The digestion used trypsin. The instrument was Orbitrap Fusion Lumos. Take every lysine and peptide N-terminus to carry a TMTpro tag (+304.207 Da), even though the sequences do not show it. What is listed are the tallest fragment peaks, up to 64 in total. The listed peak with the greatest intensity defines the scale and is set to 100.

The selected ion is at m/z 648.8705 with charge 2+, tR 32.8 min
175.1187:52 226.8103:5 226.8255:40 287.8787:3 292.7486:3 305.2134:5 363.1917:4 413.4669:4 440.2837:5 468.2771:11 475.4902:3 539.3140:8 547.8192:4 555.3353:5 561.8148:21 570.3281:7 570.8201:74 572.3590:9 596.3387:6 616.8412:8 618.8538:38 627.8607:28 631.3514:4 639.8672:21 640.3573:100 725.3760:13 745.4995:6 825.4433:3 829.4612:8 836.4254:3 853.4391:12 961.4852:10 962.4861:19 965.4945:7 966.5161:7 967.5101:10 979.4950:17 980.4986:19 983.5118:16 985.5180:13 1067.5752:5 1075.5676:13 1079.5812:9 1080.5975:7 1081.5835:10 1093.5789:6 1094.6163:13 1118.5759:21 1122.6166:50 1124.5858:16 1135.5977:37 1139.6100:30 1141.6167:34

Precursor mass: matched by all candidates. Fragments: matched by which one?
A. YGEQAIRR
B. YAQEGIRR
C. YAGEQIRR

C, sequence YAGEQIRR. The b and y ion matches total 7 for A, 8 for B and 11 for C.

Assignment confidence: 0.99
Peak labels: 175.1187 y1, 305.2134 tag ion, 440.2837 a1, 468.2771 b1, 539.3140 b2, 555.3353 y4-NH3, 561.8148 b7 2+, 572.3590 y4, 596.3387 b3, 639.8672 prec-H2O 2+, 640.3573 prec-NH3 2+, 725.3760 b4, 825.4433 a5, 829.4612 y7, 853.4391 b5, 966.5161 b6, 1122.6166 b7